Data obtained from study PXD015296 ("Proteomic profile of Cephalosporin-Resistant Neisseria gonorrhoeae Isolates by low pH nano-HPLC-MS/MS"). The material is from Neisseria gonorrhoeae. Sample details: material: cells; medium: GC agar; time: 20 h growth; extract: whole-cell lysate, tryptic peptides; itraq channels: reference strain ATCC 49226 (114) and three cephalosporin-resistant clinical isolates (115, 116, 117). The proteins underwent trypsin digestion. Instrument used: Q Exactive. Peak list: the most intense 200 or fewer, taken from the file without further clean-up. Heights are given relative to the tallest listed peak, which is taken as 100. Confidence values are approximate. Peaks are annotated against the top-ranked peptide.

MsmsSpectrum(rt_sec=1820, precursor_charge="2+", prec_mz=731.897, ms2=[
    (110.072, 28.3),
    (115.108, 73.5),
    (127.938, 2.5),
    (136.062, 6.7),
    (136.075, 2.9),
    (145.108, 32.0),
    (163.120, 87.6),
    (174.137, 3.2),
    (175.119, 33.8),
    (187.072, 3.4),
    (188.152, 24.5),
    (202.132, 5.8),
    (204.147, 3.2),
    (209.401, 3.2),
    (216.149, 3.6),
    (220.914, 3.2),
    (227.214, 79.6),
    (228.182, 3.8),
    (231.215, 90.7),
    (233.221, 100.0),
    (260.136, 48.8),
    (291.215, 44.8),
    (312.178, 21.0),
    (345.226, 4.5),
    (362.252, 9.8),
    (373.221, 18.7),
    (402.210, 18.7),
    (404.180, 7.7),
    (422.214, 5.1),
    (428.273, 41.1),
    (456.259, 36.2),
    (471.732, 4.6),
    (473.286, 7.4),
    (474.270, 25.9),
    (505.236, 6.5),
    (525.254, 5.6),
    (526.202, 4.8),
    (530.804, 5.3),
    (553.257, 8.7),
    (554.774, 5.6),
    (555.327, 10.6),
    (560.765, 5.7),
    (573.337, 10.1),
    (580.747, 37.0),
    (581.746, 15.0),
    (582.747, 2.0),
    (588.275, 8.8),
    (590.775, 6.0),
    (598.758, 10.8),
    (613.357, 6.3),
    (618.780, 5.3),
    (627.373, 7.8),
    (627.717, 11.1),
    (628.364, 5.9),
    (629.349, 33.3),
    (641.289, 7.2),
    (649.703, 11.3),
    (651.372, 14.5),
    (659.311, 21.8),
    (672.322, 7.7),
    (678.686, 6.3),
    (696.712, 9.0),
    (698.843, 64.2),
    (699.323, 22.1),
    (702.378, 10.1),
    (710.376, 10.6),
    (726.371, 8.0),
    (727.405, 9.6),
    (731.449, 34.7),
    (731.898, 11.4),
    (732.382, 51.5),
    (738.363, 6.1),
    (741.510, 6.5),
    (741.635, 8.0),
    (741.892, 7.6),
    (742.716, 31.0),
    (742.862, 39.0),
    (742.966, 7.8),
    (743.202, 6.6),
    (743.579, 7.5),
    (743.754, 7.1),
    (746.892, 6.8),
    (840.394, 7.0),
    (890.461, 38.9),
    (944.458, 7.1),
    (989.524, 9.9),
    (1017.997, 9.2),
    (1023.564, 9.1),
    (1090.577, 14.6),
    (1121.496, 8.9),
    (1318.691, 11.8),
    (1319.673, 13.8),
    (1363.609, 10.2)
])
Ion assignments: 115.108: reporter ion | 260.136: b1 | 291.215: y1 | 428.273: y2 | 890.461: y6 | 456.259: b3-H2O | 145.108: tag ion | 110.072: Imm-H | 474.270: b3 | 373.221: b2 | 1090.577: y8 | 731.898: precursor(2+) | 555.327: b4-H2O | 710.376: y5-NH3 | 573.337: b4 | 989.524: y7 | 727.405: y5 | 613.357: y4 | 345.226: a2 | 136.075: Imm-Y
Top candidate: (itraq4)-DITVYNGQHK(itraq4) (confidence 99%)
Modified residues: an iTRAQ 4-plex tag on the N-terminus and an iTRAQ 4-plex tag on K10
Calculated monoisotopic mass: 1461.7820 Da
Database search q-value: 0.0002
Residues whose order the peaks leave open: G7-Q8